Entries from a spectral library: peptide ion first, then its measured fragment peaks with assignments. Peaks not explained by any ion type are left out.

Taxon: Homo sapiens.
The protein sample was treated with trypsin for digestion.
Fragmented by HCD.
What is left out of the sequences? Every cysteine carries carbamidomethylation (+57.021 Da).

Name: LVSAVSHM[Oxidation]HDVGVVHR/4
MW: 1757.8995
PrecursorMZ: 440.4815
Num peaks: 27
110.071 10 Imm-H
131.082 34 internal-SA-CO
159.077 24 internal-SA
175.119 28 y1
185.165 100 a2
187.108 8 internal-VS
213.160 23 b2
258.145 8 internal-VSA
312.178 14 y2
411.246 24 y3
430.544 9 y11³⁺
463.566 16 y12³⁺
510.317 8 y4
516.256 47 y14³⁺
533.268 12 y9²⁺
567.336 53 y5
569.796 7 y10-CH4SO²⁺
601.798 16 y10²⁺
613.315 21 y11-CH4SO²⁺
645.312 41 y11²⁺
662.849 20 y12-CH4SO²⁺
666.405 21 y6
694.849 25 y12²⁺
730.366 10 y13²⁺
773.878 8 y14²⁺
781.429 14 y7
918.493 12 y8
P(correct): 99%